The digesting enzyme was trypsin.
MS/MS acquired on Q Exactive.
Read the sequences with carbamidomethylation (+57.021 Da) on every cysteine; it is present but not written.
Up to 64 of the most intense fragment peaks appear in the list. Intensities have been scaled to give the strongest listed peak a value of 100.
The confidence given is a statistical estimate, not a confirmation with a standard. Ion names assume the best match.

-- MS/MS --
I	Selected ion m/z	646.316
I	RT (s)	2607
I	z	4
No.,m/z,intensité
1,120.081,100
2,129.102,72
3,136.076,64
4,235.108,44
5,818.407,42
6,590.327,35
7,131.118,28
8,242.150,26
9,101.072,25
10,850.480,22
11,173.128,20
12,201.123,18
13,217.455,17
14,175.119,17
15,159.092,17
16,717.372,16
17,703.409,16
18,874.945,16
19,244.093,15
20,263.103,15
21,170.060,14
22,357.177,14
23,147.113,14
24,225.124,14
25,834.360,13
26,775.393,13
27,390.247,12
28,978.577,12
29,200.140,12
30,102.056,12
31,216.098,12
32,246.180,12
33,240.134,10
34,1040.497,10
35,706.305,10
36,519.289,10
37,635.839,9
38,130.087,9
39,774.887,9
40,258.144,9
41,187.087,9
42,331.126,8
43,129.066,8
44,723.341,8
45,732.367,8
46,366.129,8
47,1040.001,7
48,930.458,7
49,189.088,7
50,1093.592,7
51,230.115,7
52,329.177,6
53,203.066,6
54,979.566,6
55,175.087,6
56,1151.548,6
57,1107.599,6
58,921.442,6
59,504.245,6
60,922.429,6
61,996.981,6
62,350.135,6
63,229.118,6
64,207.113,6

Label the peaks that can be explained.
101.072 -> immonium Q | 102.056 -> immonium E | 120.081 -> immonium F | 136.076 -> immonium Y | 173.128 -> internal-LS-CO | 175.119 -> y(1) | 201.123 -> internal-LS | 203.066 -> internal-SD | 207.113 -> internal-FS-CO | 216.098 -> internal-QD-CO | 225.124 -> b(2)-NH3 | 235.108 -> internal-FS | 240.134 -> internal-EK-H2O | 242.150 -> b(2) | 244.093 -> internal-QD | 258.144 -> internal-EK | 263.103 -> internal-DF | 329.177 -> a(3) | 331.126 -> internal-SDQ | 350.135 -> internal-DFS | 357.177 -> b(3) | 366.129 -> internal-SDY | 390.247 -> y(3) | 504.245 -> b(4) | 519.289 -> y(4) | 590.327 -> y(5) | 635.839 -> y(10)^2 | 703.409 -> y(6) | 706.305 -> b(6) | 717.372 -> y(11)^2 | 774.887 -> y(12)^2 | 775.393 -> y(12)^2 isotope | 818.407 -> y(13)^2 | 834.360 -> b(7) | 850.480 -> y(7) | 874.945 -> y(14)^2 | 930.458 -> y(15)-NH3^2 | 978.577 -> y(8) | 1040.001 -> y(17)^2 | 1040.497 -> y(17)^2 isotope | 1107.599 -> y(9)

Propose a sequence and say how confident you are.
- LQDFSDQLSDYYEKFIAESKR | 0.99